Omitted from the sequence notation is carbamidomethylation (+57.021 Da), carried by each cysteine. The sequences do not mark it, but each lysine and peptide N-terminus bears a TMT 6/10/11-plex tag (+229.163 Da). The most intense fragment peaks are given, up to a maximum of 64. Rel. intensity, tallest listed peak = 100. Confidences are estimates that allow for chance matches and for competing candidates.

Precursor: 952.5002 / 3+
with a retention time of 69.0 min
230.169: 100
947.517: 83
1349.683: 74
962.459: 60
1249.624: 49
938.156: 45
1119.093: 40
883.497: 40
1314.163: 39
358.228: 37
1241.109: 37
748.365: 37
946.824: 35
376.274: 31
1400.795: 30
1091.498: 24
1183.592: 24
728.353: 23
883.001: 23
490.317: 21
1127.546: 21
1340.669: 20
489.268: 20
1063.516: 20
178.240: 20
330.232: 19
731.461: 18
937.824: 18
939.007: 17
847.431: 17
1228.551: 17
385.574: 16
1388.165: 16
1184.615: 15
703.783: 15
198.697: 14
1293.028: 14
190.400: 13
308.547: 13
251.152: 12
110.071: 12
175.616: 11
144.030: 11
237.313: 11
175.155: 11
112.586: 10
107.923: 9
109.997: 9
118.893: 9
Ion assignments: y1 = 376.274, y2 = 490.317, y4 = 731.461, y10 = 1400.795, y13^2+ = 883.001, y14^2+ = 947.517, y19^2+ = 1249.624, b1 = 358.228, b2 = 489.268, b4 = 748.365, b5 = 847.431, b6 = 962.459, b7 = 1091.498, b8 = 1228.551, b10^2+ = 728.353, b18^2+ = 1183.592, y14-17^2+ = 939.007, y19-17^2+ = 1241.109, a1 = 330.232, precursor-17^3+ = 946.824, Imm-H = 110.071, whole tag = 230.169, y13^2+ isotope = 883.497
Potential peptides:
1. QMMQVDEHARPQTTLEQLNK - 0.99
Chemical formula: C115[13C]8H205N33[15N]2O38S2 | Mass error: -1.7 ppm | Share of listed intensity explained: 60% | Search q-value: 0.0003 | Protein: Acetyl-CoA acyltransferase 2 (ACAA2, A0ABI7Y556) | Observed mass: 2854.479 Da

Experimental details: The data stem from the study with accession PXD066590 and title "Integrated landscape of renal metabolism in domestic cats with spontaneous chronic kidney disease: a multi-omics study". Taxonomy: Felis catus. Recorded for this sample: material: kidney cortex. Cleavage enzyme: trypsin. Tandem mass spectra were obtained on Orbitrap Fusion Lumos.